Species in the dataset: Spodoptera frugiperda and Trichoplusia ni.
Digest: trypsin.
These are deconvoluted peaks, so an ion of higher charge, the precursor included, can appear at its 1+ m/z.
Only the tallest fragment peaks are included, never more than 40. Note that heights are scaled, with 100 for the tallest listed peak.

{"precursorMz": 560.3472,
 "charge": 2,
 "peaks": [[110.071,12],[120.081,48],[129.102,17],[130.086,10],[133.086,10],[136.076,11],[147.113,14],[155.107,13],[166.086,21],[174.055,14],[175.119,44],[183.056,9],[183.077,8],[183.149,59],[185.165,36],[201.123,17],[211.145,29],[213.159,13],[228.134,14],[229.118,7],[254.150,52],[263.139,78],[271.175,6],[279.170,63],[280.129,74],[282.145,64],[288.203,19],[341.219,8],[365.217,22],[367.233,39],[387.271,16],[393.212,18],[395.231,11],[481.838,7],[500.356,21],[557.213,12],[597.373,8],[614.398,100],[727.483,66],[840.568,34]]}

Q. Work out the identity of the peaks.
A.
175.119: y1
288.203: y2
387.271: y3
500.356: y4
614.398: y5
727.483: y6
840.568: y7
183.077: b2
280.129: b3
393.212: b4
271.175: y2-NH3
597.373: y5-NH3
365.217: a4
341.219: internal LIN

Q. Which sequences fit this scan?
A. [-17.0265]-QAPLINLVLR
Posterior probability: 0.99

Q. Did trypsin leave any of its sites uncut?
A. None were missed.

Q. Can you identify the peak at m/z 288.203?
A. It is y2 at m/z 288.203: the last 2 residues (LR), charge 1+.